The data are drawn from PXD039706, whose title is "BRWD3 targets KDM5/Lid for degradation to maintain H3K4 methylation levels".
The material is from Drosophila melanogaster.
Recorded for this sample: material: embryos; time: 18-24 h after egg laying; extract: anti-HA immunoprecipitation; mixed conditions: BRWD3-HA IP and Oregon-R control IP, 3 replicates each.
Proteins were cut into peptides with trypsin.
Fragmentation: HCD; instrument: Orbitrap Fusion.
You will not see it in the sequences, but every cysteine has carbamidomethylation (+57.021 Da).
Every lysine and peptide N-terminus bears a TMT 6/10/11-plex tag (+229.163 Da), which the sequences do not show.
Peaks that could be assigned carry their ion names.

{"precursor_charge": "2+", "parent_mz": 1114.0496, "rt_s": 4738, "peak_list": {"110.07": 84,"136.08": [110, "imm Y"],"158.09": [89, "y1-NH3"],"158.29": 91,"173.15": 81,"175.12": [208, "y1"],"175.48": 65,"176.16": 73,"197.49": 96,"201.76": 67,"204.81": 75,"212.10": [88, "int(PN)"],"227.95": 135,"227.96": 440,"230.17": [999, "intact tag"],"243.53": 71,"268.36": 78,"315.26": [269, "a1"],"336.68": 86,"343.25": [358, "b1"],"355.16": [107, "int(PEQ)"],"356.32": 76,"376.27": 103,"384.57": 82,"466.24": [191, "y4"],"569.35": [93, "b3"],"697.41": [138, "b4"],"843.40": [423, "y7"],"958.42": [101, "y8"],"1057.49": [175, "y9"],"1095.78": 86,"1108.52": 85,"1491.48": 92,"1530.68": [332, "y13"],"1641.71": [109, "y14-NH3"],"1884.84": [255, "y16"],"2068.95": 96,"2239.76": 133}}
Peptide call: LPEQPNFDVDFTEAGYR
Conf.: 99%
Modifications: only the fixed ones
Molecular formula: C98[13C]4H148N23[15N]O32
Mass error: +2.3 ppm
Share of listed intensity explained: 65%
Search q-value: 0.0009
Observed mass: 2226.085 Da
Stretches of unproven order: P2-E3, P5-D8, F11-E13, A14-Y16